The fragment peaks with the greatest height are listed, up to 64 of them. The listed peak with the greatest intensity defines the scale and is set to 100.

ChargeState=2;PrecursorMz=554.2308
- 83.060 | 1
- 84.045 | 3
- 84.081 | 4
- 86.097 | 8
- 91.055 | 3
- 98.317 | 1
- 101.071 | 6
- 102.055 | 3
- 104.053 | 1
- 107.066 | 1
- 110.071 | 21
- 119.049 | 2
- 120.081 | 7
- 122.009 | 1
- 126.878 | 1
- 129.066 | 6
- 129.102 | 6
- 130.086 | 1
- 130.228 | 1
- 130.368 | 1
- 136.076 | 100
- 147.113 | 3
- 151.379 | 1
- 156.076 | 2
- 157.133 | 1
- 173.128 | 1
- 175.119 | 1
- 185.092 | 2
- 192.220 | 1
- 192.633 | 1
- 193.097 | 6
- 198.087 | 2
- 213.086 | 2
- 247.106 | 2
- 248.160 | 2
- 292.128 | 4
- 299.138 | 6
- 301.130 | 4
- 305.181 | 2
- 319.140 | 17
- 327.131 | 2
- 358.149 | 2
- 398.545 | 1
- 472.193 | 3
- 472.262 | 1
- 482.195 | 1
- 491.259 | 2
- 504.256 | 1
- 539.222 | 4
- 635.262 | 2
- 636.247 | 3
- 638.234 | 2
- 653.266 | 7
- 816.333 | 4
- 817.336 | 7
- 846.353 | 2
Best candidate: AGYYNGYHY (high)
Modified residues: none; Formula: C53H62N12O15; Matched intensity: 67%; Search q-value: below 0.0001; From protein: Prisilkin-39-like (LOC103518540, A0A1S3DIT0); Protein's organism: Diaphorina citri; Precursor neutral mass: 1106.447 Da; Stretches of unproven order: A1-G2, H8-Y9
Assignments: 101.071 a2 | 110.071 Imm-H | 129.066 b2 | 136.076 Imm-Y | 292.128 b3 | 299.138 int YY-CO | 301.130 y2-H2O | 319.140 y2 | 327.131 int YY | 358.149 int GYH | 472.193 int NGYH | 482.195 y3 | 539.222 y4 | 636.247 y5-NH3 | 653.266 y5 | 816.333 y6

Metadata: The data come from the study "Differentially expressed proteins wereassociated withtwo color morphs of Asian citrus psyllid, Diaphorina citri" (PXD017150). The sample was sourced from Diaphorina citri. Protease: trypsin. The data come from Q Exactive.